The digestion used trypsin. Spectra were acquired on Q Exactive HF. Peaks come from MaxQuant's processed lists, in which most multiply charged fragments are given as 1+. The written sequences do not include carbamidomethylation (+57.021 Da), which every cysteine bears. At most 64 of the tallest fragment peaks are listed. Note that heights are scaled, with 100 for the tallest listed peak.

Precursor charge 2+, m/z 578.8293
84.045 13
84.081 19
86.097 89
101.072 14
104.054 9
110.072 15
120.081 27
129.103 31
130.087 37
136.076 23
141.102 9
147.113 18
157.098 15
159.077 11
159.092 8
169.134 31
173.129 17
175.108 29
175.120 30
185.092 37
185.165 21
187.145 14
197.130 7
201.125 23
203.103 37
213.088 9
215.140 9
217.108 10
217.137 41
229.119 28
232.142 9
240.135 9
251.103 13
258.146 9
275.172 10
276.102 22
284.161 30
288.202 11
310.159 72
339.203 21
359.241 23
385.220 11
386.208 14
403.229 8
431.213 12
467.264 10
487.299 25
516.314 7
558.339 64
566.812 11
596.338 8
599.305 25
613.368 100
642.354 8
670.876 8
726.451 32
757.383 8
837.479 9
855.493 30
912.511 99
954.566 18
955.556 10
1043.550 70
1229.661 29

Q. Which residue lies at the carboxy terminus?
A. Lysine (K).

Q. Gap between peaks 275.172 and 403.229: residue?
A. Gap of 128.057 observed, consistent with residue mass 128.059 for glutamine (Q).

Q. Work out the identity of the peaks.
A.
84.05  E-H2O immonium
84.08  K-NH3 immonium
86.10  L/I immonium
101.07  Q immonium
129.10  y1-H2O
130.09  y1-NH3
147.11  y1
175.11  a2
185.09  b2-H2O
203.10  b2
258.15  y2-NH3
275.17  y2
284.16  b3-H2O
339.20  int. PLQ
385.22  y3-H2O
386.21  y3-NH3
403.23  y3
431.21  b4
467.26  int. PLQQ
516.31  y4
596.34  y5-NH3
613.37  y5
726.45  y6
837.48  y7-H2O
855.49  y7
954.57  y8

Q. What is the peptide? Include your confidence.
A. TTVELPLQQK (99%)

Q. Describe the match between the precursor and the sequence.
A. m/z calculated: 578.8322. Resulting error: -5.1 ppm.